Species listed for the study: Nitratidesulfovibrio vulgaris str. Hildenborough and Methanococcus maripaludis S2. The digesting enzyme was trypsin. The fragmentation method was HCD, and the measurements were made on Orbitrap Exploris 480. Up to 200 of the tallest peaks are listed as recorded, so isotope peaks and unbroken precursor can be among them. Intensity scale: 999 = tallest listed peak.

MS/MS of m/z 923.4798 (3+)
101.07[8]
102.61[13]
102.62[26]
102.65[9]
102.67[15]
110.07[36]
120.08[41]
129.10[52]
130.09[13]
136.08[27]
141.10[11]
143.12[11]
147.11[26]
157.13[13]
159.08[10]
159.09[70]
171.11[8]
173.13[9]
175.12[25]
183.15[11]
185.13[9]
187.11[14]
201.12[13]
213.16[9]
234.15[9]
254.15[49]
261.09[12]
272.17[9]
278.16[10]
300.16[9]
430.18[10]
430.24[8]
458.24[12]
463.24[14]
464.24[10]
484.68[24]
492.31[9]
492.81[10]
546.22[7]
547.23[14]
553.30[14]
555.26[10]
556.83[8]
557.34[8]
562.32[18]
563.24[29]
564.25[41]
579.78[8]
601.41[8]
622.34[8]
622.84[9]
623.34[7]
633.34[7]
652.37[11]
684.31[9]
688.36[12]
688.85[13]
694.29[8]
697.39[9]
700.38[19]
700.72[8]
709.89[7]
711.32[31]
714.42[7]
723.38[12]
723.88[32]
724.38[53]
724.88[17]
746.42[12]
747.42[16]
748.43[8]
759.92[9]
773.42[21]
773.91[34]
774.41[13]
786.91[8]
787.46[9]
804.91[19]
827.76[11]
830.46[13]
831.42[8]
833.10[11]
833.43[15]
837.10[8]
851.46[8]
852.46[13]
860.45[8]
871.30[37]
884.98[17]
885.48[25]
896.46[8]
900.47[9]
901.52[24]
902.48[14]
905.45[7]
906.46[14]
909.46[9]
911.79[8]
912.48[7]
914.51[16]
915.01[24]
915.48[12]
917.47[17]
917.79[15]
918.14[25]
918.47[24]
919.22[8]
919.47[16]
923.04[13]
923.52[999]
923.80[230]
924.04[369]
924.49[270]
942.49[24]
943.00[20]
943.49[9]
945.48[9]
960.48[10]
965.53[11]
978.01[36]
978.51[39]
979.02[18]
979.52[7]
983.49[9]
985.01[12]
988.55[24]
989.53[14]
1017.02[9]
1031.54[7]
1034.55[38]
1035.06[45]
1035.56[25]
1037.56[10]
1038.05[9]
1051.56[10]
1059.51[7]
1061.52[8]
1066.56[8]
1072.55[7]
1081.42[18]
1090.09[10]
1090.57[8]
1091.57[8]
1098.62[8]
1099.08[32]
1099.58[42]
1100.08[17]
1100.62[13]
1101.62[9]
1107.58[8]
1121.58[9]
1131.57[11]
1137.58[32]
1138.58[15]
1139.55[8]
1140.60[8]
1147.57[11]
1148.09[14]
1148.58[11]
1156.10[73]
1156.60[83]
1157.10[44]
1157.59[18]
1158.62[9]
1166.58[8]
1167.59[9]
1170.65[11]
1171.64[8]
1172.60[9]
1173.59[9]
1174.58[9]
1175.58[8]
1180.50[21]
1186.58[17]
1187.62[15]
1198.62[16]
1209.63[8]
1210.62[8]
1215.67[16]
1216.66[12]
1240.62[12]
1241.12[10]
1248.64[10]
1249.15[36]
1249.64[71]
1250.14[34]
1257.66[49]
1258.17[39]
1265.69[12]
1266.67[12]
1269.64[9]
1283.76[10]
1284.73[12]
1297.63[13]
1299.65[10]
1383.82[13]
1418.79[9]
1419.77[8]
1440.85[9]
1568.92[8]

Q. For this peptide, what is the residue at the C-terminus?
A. It is lysine (K).

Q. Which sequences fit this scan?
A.
1) GTLWNELADFEVKKGDIAEVSGYVK: confident, 99%

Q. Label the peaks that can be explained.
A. 120.08 is imm(F); 129.10 is y1-H2O; 130.09 is y1-NH3; 136.08 is imm(Y); 147.11 is y1; 159.08 is b2; 159.09 is imm(W); 254.15 is b3-H2O; 430.18 is int. WNE; 430.24 is a4; 458.24 is b4; 553.30 is y5; 555.26 is b5-NH3; 633.34 is y12++; 652.37 is y6; 684.31 is b6-NH3; 697.39 is y13++; 833.10 is y22+++; 833.43 is y22+++ iso1; 852.46 is y8; 884.98 is y16++; 885.48 is y16++ iso1; 917.47 is parent-H2O+++; 917.79 is parent-NH3+++; 918.14 is parent-NH3+++ iso1; 918.47 is parent-NH3+++ iso2; 942.49 is y17++; 943.00 is y17++ iso1; 943.49 is y17++ iso2; 965.53 is y9; 978.01 is y18++; 978.51 is y18++ iso1; 979.02 is y18++ iso2; 979.52 is y18++ iso3; 1034.55 is y19++; 1035.06 is y19++ iso1; 1035.56 is y19++ iso2; 1090.09 is y20-H2O++; 1090.57 is y20-NH3++; 1099.08 is y20++; 1099.58 is y20++ iso1; 1100.08 is y20++ iso2; 1137.58 is y11; 1138.58 is y11 iso1; 1147.57 is y21-NH3++; 1148.09 is y21-NH3++ iso1; 1148.58 is y21-NH3++ iso2; 1156.10 is y21++; 1156.60 is y21++ iso1; 1157.10 is y21++ iso2; 1240.62 is y22-NH3++; 1241.12 is y22-NH3++ iso1; 1248.64 is y12-NH3; 1249.15 is y22++; 1249.64 is y22++ iso1; 1250.14 is y22++ iso2; 1265.69 is y12
Probable second peptide in the scan: MHGSDNNDPIVPSGFFTNHAGGILGGISNGETIVLR/4 at m/z 924.22, with 175.12 is y1; 601.41 is y5; 871.30 is b8; 988.55 is y9; 1180.50 is b11; 1215.67 is y12